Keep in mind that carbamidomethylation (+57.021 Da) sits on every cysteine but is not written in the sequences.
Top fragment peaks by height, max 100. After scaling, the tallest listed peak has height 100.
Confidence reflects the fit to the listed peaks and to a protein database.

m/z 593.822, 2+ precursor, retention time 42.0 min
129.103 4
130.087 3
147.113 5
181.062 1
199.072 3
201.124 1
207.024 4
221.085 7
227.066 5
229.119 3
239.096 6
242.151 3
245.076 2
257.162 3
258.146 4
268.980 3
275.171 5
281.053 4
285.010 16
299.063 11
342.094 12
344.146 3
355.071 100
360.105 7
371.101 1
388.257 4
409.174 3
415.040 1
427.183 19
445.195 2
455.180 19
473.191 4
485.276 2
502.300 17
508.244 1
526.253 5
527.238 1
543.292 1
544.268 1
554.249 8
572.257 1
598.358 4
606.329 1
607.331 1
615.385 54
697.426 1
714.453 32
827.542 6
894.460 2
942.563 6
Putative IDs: {"EDDLVLNLQK": "99%"}
Theoretical neutral mass: 1185.6241 Da
Intensity explained: 54%
Bond coverage: 8 of 9
Source protein: Protein FAM234B (FAM234B, A2RU67)
Species: Homo sapiens
Peak labels: 615.385 -> y_5, 714.453 -> y_6, 455.180 -> b_4-H2O, 502.300 -> y_4, 342.094 -> b_3-H2O, 554.249 -> b_5-H2O, 360.105 -> b_3, 942.563 -> y_8, 827.542 -> y_7, 147.113 -> y_1, 275.171 -> y_2, 227.066 -> b_2-H2O, 598.358 -> y_5-NH3, 258.146 -> y_2-NH3, 129.103 -> y_1-H2O, 473.191 -> b_4, 388.257 -> y_3, 257.162 -> y_2-H2O, 242.151 -> internal-LQ, 344.146 -> internal-DDL, 130.087 -> y_1-NH3, 229.119 -> internal-DL, 894.460 -> b_8-H2O, 445.195 -> a_4, 485.276 -> y_4-NH3, 245.076 -> b_2, 201.124 -> internal-DL-CO, 697.426 -> y_6-NH3, 572.257 -> b_5

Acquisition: The sample analysed here came from Homo sapiens. MS2 fragmentation method: HCD.